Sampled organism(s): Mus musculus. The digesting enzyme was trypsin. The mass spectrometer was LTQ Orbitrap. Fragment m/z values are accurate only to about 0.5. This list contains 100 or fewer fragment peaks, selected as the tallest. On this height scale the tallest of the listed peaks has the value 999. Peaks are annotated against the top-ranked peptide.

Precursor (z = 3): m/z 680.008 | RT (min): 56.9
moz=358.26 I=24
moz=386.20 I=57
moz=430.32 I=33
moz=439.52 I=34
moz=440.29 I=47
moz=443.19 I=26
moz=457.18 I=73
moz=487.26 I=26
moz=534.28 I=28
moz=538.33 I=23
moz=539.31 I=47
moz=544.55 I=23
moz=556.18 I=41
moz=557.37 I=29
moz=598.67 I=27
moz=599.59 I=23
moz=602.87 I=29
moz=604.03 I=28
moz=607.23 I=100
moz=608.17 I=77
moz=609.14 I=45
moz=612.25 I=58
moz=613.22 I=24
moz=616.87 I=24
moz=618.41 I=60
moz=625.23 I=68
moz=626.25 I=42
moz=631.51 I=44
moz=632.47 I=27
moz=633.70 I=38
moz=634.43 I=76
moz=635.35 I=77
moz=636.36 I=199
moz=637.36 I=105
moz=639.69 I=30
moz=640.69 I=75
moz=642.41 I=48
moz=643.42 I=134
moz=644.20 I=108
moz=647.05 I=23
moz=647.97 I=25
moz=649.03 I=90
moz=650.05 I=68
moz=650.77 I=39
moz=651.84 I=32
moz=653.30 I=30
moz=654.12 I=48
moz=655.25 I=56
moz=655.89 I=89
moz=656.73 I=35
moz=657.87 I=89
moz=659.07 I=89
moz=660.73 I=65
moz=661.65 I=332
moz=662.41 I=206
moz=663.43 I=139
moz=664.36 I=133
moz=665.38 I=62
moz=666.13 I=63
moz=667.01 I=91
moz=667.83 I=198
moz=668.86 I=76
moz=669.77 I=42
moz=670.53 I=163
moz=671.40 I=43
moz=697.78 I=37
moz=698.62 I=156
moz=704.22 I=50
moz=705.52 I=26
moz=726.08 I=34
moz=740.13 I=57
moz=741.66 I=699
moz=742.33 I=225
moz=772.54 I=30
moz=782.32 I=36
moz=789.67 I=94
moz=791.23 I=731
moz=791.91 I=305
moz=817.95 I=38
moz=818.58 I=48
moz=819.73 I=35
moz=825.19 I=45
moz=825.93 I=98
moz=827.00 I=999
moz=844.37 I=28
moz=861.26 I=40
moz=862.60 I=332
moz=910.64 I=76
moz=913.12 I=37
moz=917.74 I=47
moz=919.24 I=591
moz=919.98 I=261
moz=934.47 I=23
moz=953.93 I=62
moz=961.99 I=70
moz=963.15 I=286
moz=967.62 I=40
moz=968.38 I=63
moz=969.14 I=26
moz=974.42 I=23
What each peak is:
mz,ion
649.03,y11++
698.62,y12++
741.66,y13++
791.23,y14++
827.00,y15++
862.60,y16++
919.24,y17++
963.15,y18++
386.20,b4
457.18,b5
643.42,b7
742.33,b8
ID: ISNAAVSVNDHSALAQFC(+57.02)K(+6.02)
Estimated probability: 0.99
Bond coverage: 8 of 18 | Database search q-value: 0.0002 | Protein: Trifunctional purine biosynthetic protein adenosine-3 (Gart, Q64737) | Species: Mus musculus | Neutral mass: 2037.002 Da | Residues the ladder does not order: N9-K19